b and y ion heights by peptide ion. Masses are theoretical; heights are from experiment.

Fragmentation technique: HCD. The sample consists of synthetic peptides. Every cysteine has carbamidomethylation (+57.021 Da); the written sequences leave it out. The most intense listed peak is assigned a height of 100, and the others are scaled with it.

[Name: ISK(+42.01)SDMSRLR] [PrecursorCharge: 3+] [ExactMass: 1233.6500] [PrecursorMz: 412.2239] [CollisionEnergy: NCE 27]
175.1190|2 "y1"
201.1234|2 "b2"
331.6920|7 "y5(2+)"
432.7214|10 "y7(2+)"
517.7742|23 "y8(2+)"
561.2902|100 "y9(2+)"

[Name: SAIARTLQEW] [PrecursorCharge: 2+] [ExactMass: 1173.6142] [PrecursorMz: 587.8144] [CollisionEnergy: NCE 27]
159.0764|28 "b2"
205.0972|96 "y1"
272.1605|22 "b3"
334.1397|27 "y2"
343.1976|6 "b4"
357.2189|1 "b7(2+)"
421.2481|10 "b8(2+)"
462.1983|14 "y3"
485.7694|17 "b9(2+)"
499.2987|18 "b5"
508.7798|15 "y8(2+)"
575.2824|2 "y4"
600.3464|8 "b6"
676.3301|3 "y5"
713.4304|47 "b7"
832.4312|15 "y6"
841.4890|100 "b8"
903.4683|49 "y7"
970.5316|99 "b9"
1016.5524|24 "y8"

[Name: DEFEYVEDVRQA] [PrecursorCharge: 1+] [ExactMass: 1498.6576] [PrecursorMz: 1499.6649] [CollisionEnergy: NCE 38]
218.1135|7 "y2"
245.0768|50 "b2"
374.2146|8 "y3"
392.1452|28 "b3"
473.2831|100 "y4"
521.1878|29 "b4"
588.3100|10 "y5"
684.2512|10 "b5"
783.3196|3 "b6"
979.4843|7 "y8"
1255.5953|6 "y10"
1282.5586|4 "b10"
1384.6379|9 "y11"

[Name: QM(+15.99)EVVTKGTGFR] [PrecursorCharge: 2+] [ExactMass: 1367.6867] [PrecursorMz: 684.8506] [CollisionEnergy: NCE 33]
175.1190|20 "y1"
276.1013|15 "b2"
322.1874|2 "y2"
333.1901|2 "y6(2+)"
379.2088|7 "y3"
383.7140|6 "y7(2+)"
405.1439|7 "b3"
433.2481|7 "y8(2+)"
480.2565|7 "y4"
482.7823|7 "y9(2+)"
504.2122|6 "b4"
537.2780|57 "y5"
547.3036|6 "y10(2+)"
603.2807|2 "b5"
620.8214|8 "y11(2+)"
665.3729|36 "y6"
766.4206|100 "y7"
865.4890|81 "y8"
964.5574|26 "y9"
1093.6000|41 "y10"

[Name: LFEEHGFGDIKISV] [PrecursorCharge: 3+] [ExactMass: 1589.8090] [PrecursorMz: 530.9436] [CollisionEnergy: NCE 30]
118.0863|8 "y1"
205.1183|29 "y2"
261.1598|22 "b2"
318.2024|10 "y3"
328.6556|2 "b5(2+)"
357.1663|2 "b6(2+)"
390.2024|1 "b3"
446.2973|14 "y4"
516.7247|1 "b9(2+)"
536.7929|22 "y10(2+)"
559.3813|16 "y5"
573.2667|1 "b10(2+)"
601.3142|10 "y11(2+)"
637.3142|40 "b11(2+)"
656.3038|2 "b5"
665.8355|69 "y12(2+)"
713.3253|2 "b6"
731.4298|16 "y7"
739.3698|100 "y13(2+)"
878.4982|4 "y8"
935.5197|12 "y9"
1032.4421|27 "b9"
1072.5786|2 "y10"
1145.5262|4 "b10"
1273.6212|1 "b11"

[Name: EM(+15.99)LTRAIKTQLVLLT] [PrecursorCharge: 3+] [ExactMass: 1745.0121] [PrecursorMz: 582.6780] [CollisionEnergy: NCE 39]
120.0655|100 "y1"
233.1496|33 "y2"
277.0853|21 "b2"
390.1693|5 "b3"
416.2233|2 "b7(2+)"
480.2708|3 "b8(2+)"
530.7946|10 "b9(2+)"
594.8239|13 "b10(2+)"
647.3181|7 "b5"
651.3659|11 "b11(2+)"
700.9001|3 "b12(2+)"
718.3552|12 "b6"
831.4393|56 "b7"
959.5342|15 "b8"
1060.5819|4 "b9"
1188.6405|3 "b10"

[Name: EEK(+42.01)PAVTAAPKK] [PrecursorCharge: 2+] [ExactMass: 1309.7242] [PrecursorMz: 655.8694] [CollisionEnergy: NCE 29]
147.1128|4 "y1"
259.0925|2 "b2"
372.2605|15 "y3"
429.1980|20 "b3"
441.7740|9 "y9(2+)"
443.2976|5 "y4"
514.3348|4 "y5"
526.8268|22 "y10(2+)"
591.3481|1 "y11(2+)"
615.3824|20 "y6"
714.4509|7 "y7"
785.4880|6 "y8"
882.5407|100 "y9"
939.4782|1 "b9"
1052.6462|4 "y10"